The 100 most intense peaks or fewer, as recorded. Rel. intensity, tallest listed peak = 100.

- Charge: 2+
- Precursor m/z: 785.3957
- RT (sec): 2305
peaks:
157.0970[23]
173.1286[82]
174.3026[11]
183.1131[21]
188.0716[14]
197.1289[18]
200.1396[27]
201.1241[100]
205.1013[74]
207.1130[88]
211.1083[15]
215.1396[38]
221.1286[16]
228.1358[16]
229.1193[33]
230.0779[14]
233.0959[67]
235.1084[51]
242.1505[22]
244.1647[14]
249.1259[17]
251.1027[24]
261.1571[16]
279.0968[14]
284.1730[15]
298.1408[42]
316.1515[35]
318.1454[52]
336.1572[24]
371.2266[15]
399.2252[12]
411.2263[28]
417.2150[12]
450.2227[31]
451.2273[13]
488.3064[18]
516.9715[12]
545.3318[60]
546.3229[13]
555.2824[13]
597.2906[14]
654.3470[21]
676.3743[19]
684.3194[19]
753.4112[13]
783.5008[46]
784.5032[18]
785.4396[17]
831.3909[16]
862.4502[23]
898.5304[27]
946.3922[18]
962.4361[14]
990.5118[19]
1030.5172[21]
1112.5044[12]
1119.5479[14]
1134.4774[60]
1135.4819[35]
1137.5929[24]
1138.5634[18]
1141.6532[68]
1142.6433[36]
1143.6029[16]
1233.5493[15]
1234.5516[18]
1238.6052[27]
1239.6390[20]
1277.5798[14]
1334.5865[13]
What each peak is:
y5	545.3318
y6	676.3743
y7	862.4502
y8	990.5118
y9	1137.5929
b2	233.0959
a2	205.1013
Best candidate: TMVTFQWMPSTIK (99%)
Modified residues: none
Monoisotopic mass: 1568.7731 Da
Error: +2.4 ppm
Backbone bonds with an ion: 6 of 12
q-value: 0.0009
Likely co-fragmented peptide: DLSIGSVDPVVVELK, 2+, precursor 785.44. Ions: b2 229.1193, b3 316.1515, y4 488.3064, y7 783.5008, y8 898.5304, y11 1141.6532

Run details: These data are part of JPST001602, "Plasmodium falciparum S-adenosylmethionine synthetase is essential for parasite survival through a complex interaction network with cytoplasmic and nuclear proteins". Protease: trypsin. MS2 fragmentation method: HCD.